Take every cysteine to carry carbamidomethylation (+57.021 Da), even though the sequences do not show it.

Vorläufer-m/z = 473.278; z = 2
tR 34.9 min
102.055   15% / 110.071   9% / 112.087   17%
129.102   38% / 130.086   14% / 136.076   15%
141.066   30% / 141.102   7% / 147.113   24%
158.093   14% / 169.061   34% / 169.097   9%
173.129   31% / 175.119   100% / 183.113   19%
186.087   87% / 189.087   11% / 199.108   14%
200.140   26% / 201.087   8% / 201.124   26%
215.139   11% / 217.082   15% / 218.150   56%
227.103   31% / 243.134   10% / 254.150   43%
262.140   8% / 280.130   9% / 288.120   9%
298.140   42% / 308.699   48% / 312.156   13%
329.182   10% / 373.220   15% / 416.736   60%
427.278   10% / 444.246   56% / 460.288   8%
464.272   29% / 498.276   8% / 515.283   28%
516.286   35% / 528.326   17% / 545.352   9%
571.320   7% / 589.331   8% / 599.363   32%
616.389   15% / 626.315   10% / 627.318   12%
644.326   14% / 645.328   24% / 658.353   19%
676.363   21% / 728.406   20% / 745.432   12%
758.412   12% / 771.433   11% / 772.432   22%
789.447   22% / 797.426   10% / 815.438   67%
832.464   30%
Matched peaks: imm E = 102.055, imm R-NH3 = 112.087, y1-NH3 = 158.093, a2 = 173.129, y1 = 175.119, b2-H2O = 183.113, b2 = 201.124, int. SEA = 288.120, y5^2+ = 308.699, b3-H2O = 312.156, y6^2+ = 373.220, y7^2+ = 416.736, y3-NH3 = 427.278, prec-H2O^2+ = 464.272, y4-NH3 = 528.326, y4 = 545.352, y5-NH3 = 599.363, y5 = 616.389, y6-NH3 = 728.406, y6 = 745.432, b7 = 771.433, y7-NH3 = 815.438, y7 = 832.464
Best hit: ISEATLRR [99%]
Modified residues: none | Chemical formula: C39H72N14O13 | Calculated mass: 944.5403 Da | Intensity explained: 41% | Cleavages seen: 5 of 7 | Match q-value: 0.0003 | Protein's organism: Fusobacterium nucleatum | Precursor neutral mass: 944.541 Da

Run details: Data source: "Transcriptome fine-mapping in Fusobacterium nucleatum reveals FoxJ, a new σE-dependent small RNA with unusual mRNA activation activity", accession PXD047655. The sample was taken from Fusobacterium nucleatum subsp. nucleatum ATCC 23726. Sample conditions: strain: ATCC 23726; material: cells; genome: NZ_CP028109.1. Proteins were subjected to digestion with trypsin. Instrument: Orbitrap Fusion; fragmentation: HCD.